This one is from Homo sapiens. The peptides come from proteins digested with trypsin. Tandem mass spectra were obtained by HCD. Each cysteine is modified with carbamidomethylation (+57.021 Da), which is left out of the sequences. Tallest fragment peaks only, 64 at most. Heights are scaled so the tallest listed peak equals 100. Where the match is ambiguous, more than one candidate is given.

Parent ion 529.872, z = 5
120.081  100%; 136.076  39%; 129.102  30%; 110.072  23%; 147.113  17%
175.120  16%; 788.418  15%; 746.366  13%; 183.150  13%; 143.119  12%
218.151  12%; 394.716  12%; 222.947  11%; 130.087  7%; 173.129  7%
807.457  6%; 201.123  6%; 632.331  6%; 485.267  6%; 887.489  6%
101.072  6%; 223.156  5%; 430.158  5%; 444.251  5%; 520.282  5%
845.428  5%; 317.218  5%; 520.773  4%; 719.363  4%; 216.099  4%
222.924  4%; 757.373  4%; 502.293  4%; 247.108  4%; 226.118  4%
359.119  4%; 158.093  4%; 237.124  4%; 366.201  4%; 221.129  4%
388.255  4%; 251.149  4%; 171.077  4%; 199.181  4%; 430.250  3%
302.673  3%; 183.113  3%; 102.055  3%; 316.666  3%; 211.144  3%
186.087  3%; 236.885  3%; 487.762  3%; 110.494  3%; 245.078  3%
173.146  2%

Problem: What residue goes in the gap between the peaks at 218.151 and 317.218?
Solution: The two peaks differ by 99.067; this matches valine (V), residue mass 99.068.

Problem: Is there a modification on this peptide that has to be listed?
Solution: No reportable modification.

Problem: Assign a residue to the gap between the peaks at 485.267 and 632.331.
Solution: Gap 147.064: phenylalanine (F), residue mass 147.068.

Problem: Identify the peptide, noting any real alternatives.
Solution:
1. PIHHFVGVSTFSQYTVVDENAVAK 99%

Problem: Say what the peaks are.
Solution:
  147.113 y1
  218.151 y2
  317.218 y3
  388.255 y4
  502.293 y5
  746.366 y7
  845.428 y8
  211.144 b2
  485.267 b4
  632.331 b5
  316.666 b5^2+
  366.201 b6^2+
  788.418 b7
  394.716 b7^2+
  887.489 b8
  444.251 b8^2+
  487.762 b9^2+
  719.363 b13^2+
  129.102 y1-H2O
  130.087 y1-NH3
  201.123 y2-NH3
  183.150 a2
  158.093 int NA-CO
  186.087 int NA
  216.099 int SQ
  223.156 int IH-CO
  245.078 int DE
  251.149 int IH
  359.119 int DEN
  430.158 int DENA
  101.072 immonium Q
  102.055 immonium E
  110.072 immonium H
  120.081 immonium F
  136.076 immonium Y